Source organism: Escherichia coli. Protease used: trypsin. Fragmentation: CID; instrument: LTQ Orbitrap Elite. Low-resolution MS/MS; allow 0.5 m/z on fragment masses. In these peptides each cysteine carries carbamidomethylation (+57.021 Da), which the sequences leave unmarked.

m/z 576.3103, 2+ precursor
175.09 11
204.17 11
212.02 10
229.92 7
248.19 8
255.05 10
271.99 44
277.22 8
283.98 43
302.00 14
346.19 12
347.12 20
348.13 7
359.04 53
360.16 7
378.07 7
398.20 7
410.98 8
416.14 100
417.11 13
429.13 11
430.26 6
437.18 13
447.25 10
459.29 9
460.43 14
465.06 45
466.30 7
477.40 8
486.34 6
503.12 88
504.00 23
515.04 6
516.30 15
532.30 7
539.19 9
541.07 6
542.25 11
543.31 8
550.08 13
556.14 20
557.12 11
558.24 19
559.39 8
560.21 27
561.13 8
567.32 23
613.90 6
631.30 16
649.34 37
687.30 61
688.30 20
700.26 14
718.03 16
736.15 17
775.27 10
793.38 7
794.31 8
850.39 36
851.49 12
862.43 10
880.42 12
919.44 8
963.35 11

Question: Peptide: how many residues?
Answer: 11 residues in total.

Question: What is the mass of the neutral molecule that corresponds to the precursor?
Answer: The neutral mass is 1150.606 Da, from (m/z − 1.00728) × 2.

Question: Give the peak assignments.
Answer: 175.09 is y1 +R, 271.99 is y2 +P, 359.04 is y3 +S, 416.14 is y4 +G, 503.12 is y5 +S, 687.30 is y7 +LA, 850.39 is y8 +Y, 963.35 is y9 +L, 302.00 is b3 +TSL, 465.06 is b4 +Y, 649.34 is b6 +LA, 736.15 is b7 +S, 793.38 is b8 +G, 880.42 is b9 +S, 255.05 is y2-NH3, 398.20 is y4-H2O, 556.14 is y6-H2O, 283.98 is b3-H2O, 560.21 is b5-H2O, 631.30 is b6-H2O, 775.27 is b8-H2O, 862.43 is b9-H2O, 437.18 is a4, 567.32 is precursor-H2O 2+, 360.16 is y3 isotope, 417.11 is y4 isotope, 504.00 is y5 isotope, 561.13 is b5-H2O isotope, 688.30 is y7 isotope, 851.49 is y8 isotope

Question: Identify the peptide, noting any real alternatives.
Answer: {"TSLYLASGSPR": "99%"}

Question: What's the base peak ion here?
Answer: m/z: 416.14 | Ion: y4 | Description: the last 4 residues (GSPR), charge 1+

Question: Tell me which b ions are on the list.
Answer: b3, b4, b6, b7, b8 and b9.